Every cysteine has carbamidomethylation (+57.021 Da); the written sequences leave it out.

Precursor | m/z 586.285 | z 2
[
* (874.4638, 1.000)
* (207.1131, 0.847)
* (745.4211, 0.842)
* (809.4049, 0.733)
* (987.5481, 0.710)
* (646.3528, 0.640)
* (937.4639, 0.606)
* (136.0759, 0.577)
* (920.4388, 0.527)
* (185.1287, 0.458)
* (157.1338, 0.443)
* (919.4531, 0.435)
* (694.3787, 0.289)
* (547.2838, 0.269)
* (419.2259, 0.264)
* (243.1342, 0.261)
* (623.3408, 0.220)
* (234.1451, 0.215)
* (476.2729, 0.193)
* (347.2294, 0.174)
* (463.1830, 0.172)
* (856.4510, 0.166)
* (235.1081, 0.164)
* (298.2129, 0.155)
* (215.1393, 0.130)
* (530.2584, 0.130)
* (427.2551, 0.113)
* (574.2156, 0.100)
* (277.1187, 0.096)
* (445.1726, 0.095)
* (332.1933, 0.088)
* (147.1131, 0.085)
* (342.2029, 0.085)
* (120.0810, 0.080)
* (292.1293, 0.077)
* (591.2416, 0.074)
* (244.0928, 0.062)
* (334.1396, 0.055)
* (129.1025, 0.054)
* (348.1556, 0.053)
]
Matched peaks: 120.0810 [imm F] | 129.1025 [y1-H2O] | 136.0759 [imm Y] | 147.1131 [y1] | 207.1131 [a2] | 215.1393 [int(EI-CO)] | 234.1451 [y2] | 235.1081 [b2] | 243.1342 [int(EI)] | 244.0928 [int(QD)] | 277.1187 [int(FE)] | 292.1293 [int(YQ)] | 334.1396 [int(DAF)] | 347.2294 [y3] | 348.1556 [int(AFE)] | 463.1830 [int(DAFE)] | 476.2729 [y4] | 623.3408 [y5] | 694.3787 [y6] | 809.4049 [y7] | 919.4531 [y8-H2O] | 920.4388 [y8-NH3] | 937.4639 [y8]
Rank 1: AYQDAFEISK [very strong, 99%]
Modifications: none
Elemental formula: C53H78N12O18
Theoretical neutral mass: 1170.5557 Da
Bonds covered: 8 of 9
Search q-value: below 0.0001
Precursor neutral mass: 1170.555 Da
Residues the ladder does not order: A1-Y2

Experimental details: The study covers Spodoptera frugiperda and Trichoplusia ni. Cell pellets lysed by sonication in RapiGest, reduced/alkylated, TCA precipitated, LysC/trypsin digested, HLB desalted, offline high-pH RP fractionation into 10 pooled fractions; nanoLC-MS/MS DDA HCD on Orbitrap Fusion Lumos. The sample: strain: High Five; material: cells; extract: tryptic peptides, high pH reversed-phase prefractionated; method: MaxQuant Andromeda peak list, HCD FTMS. Enzymatic digestion was performed using trypsin. Fragments with a clear isotope pattern were recalculated as singly charged ions.